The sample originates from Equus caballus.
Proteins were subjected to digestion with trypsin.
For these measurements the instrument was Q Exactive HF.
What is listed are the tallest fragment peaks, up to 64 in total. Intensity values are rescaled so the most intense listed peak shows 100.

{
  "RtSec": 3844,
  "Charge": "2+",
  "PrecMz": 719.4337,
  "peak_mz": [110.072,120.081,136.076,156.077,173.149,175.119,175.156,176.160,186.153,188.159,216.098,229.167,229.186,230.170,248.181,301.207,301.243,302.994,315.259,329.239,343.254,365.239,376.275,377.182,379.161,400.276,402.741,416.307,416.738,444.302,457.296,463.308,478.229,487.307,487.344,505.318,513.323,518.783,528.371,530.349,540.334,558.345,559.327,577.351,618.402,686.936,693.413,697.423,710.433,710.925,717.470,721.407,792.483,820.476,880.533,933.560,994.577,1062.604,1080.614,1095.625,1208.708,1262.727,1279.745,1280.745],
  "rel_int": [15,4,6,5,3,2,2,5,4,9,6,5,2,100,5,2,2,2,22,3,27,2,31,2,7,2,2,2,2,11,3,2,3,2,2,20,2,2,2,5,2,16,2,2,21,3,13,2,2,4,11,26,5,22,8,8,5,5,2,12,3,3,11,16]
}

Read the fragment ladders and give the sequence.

A neutral mass of 1436.853 Da follows from the precursor at m/z 719.4337 with charge 2+.

y series, read from the C-terminus, beginning at water plus a proton (19.018):
y1 376.275: +357.257 = K(+229.16)
y2 505.318: +129.043 = E
y3 618.402: +113.084 = L/I
y4 717.470: +99.068 = V
y5 880.533: +163.063 = Y
y6 994.577: +114.044 = N
y7 1095.625: +101.048 = T
Mass difference, last y ion to MH+: 342.24 = L/I with the terminal +229.16

b ions, from the N-terminus, starting at a proton (1.007):
b1 343.254: +342.247 = L/I with the terminal +229.16
b2 444.302: +101.048 = T
b3 558.345: +114.043 = N
b4 721.407: +163.062 = Y
b5 820.476: +99.069 = V
b6 933.560: +113.084 = L/I
b7 1062.604: +129.044 = E
End of the b ladder to MH+ - H2O: 357.25 = K(+229.16)

Peptide: [TMT6plex]-ITNYVIEK[TMT6plex] | calculated mass: 1436.864 Da. The steps do not tell L from I, so the letters chosen there are not shown by the ladders.

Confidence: confident
Assignments: 376.275: y1+ +K[TMT6plex]; 505.318: y2+ +E; 618.402: y3+ +I; 717.470: y4+ +V; 880.533: y5+ +Y; 994.577: y6+ +N; 1095.625: y7+ +T; 343.254: b1+ +[TMT6plex]-I; 444.302: b2+ +T; 558.345: b3+ +N; 721.407: b4+ +Y; 820.476: b5+ +V; 933.560: b6+ +I; 1062.604: b7+ +E; 487.307: y2-H2O+; 540.334: b3-H2O+; 315.259: a1+; 416.307: a2+; 530.349: a3+; 693.413: a4+; 792.483: a5+; 710.433: prec-H2O++; 710.925: prec-NH3++; 216.098: internal-TN; 377.182: internal-NYV; 379.161: internal-TNY; 478.229: internal-TNYV; 136.076: immonium Y; 230.170: whole tag